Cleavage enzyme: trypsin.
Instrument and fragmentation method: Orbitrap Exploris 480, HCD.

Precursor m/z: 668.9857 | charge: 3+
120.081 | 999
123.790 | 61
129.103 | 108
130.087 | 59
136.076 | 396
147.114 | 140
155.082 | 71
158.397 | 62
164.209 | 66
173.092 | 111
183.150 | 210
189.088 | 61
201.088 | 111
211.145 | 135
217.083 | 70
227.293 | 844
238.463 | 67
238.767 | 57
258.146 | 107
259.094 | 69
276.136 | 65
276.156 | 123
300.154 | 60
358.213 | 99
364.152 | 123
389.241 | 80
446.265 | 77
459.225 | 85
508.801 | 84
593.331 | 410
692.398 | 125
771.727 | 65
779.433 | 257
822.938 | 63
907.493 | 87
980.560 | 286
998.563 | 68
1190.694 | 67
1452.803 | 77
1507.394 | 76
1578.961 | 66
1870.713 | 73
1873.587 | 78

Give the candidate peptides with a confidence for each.
EAYLSEEEFQSVFGIEK
ID confidence: secure, 99%
Other candidates: n/a

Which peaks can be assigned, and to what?
147.114 is y1; 276.156 is y2; 389.241 is y3; 446.265 is y4; 593.331 is y5; 692.398 is y6; 779.433 is y7; 907.493 is y8; 201.088 is b2; 364.152 is b3; 129.103 is y1-H2O; 130.087 is y1-NH3; 258.146 is y2-H2O; 459.225 is b4-H2O; 173.092 is a2; 189.088 is internal-SE-CO; 217.083 is internal-SE; 259.094 is internal-EE; 276.136 is internal-FQ; 300.154 is internal-GIE; 120.081 is Imm-F; 136.076 is Imm-Y

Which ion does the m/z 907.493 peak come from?
m/z 907.493: y8, the last 8 residues (QSVFGIEK), charge 1+.

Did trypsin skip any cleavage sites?
No, none.